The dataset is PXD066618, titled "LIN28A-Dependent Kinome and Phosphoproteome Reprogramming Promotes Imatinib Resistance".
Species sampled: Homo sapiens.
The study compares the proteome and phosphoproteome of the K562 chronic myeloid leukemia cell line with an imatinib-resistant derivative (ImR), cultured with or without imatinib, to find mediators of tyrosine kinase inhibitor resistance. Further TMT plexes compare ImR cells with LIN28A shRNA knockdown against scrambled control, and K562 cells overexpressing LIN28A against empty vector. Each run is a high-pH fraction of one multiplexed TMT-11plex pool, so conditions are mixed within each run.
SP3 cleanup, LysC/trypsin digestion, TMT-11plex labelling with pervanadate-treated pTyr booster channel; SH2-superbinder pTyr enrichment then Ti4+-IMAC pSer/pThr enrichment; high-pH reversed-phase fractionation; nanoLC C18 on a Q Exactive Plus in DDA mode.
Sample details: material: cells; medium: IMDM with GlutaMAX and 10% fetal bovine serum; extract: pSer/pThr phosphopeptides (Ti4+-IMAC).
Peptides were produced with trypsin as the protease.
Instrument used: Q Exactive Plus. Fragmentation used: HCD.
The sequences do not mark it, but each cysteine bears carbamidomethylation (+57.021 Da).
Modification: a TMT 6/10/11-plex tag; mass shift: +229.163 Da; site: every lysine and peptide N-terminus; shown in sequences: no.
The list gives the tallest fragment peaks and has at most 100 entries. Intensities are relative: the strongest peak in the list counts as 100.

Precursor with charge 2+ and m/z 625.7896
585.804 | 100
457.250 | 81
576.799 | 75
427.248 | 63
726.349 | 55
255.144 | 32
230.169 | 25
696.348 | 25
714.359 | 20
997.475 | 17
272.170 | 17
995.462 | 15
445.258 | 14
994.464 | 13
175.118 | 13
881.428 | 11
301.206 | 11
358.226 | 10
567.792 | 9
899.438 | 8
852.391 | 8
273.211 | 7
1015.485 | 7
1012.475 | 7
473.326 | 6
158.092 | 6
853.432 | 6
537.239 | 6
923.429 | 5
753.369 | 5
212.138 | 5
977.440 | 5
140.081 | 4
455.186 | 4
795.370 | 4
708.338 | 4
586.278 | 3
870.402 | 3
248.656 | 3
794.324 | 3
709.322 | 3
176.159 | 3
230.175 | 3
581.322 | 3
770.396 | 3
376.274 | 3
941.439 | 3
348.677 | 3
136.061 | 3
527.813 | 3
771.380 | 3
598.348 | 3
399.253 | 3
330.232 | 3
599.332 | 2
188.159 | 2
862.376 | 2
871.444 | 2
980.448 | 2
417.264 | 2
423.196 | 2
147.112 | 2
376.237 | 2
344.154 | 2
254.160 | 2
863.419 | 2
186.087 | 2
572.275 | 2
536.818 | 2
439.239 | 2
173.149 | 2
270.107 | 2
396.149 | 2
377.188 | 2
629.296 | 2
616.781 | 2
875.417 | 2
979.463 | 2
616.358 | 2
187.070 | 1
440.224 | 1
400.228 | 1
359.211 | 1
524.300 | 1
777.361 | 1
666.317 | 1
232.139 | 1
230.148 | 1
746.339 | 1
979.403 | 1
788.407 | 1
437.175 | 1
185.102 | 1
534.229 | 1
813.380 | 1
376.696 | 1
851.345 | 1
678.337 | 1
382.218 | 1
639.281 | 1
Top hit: AGS[Phospho]PGDGQPR (prob. 0.99)
Formula: C45[13C]4H81N15[15N]O20P | Precursor mass error: -0.7 ppm | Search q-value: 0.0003 | From protein: Exocyst complex component 3-like protein 2 (EXOC3L2, Q2M3D2) | Residues: 77-86 | Species: Homo sapiens | Neutral mass: 1249.565 Da | Order taken from the database: none
Labelled peaks: 457.250 y4, 576.799 precursor-H3PO4 2+, 427.248 b3-H3PO4, 726.349 y7, 255.144 y2-NH3, 230.169 intact tag, 696.348 b6-H3PO4, 272.170 y2, 175.118 y1, 881.428 b8-H3PO4, 301.206 b1, 358.226 b2, 852.391 y9-H3PO4, 273.211 a1, 158.092 y1-NH3, 753.369 b7-H3PO4, 455.186 int(PGDGQ), 795.370 y8-H3PO4, 708.338 y7-H2O, 794.324 b6, 709.322 y7-NH3, 581.322 b5-H3PO4, 330.232 a2, 254.160 y2-H2O, 186.087 int(GQ), 572.275 y5, 439.239 y4-H2O, 270.107 int(PGD), 629.296 y6, 616.781 precursor-H2O 2+, 440.224 y4-NH3, 400.228 y3, 524.300 b4-H3PO4, 979.403 b8, 851.345 b7, 382.218 y3-H2O